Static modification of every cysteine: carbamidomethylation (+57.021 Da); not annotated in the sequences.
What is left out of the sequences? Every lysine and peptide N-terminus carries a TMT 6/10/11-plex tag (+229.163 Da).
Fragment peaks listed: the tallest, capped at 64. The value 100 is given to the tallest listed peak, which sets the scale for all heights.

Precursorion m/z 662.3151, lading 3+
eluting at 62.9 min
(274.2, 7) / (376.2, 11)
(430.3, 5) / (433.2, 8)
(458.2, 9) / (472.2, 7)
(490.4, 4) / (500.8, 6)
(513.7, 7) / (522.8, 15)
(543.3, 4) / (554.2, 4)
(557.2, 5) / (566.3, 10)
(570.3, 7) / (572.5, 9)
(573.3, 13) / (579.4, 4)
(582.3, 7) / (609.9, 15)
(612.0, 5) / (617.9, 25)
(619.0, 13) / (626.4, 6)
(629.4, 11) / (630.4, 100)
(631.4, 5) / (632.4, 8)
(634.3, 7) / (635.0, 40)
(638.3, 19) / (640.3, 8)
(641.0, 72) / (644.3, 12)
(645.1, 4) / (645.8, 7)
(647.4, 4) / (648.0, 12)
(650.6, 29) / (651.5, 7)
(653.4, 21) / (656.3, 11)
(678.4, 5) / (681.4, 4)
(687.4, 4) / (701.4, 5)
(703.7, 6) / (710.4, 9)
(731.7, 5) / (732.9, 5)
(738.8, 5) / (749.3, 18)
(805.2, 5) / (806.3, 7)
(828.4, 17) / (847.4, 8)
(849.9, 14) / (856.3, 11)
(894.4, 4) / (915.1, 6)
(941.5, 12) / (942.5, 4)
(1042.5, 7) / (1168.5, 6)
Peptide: QM[Oxidation]EDGHTLFDYEVR
Est. probability: 99%
Chemical formula: C83[13C]4H130N21[15N]O29S
Mass error: +1.8 ppm
Backbone bonds with an ion: 9 of 13
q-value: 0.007
Protein: E3 ubiquitin-protein ligase UHRF1 (UHRF1, Q96T88)
Position in protein: 51-64
Organism: Homo sapiens
Precursor neutral mass: 1983.923 Da
Order taken from the database: Q1-E3, Y11-E12, V13-R14
Annotated peaks:
| m/z | ion |
|---|---|
| 274.2 | y2+ |
| 472.2 | b6++ |
| 522.8 | b7++ |
| 566.3 | y4+ |
| 579.4 | b8++ |
| 609.9 | y10-H2O++ |
| 634.3 | b3+ |
| 644.3 | b9-NH3++ or b9-H2O++ |
| 656.3 | precursor-H2O+++ |
| 681.4 | y5+ |
| 710.4 | b10++ |
| 749.3 | b4+ |
| 806.3 | b5+ |
| 828.4 | y6+ |
| 847.4 | b12-H2O++ |
| 856.3 | b12++ |
| 941.5 | y7+ |
| 942.5 | y7+ 13C |
| 1042.5 | y8+ |

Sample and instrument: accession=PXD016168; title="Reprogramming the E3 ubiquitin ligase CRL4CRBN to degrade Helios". Sampled organism(s): Homo sapiens. Sample conditions: run type: fraction series; strain: Jurkat; material: cells; health: T-cell acute lymphoblastic leukemia cell line; time: 4 hours; tmt channels: vehicle (DMSO) x3, ALV1 1 µM, ALV2 1 µM; fraction: 1. The digestion used trypsin. Measured on Orbitrap Fusion Lumos (CID). Fragment tolerance: 0.5 m/z.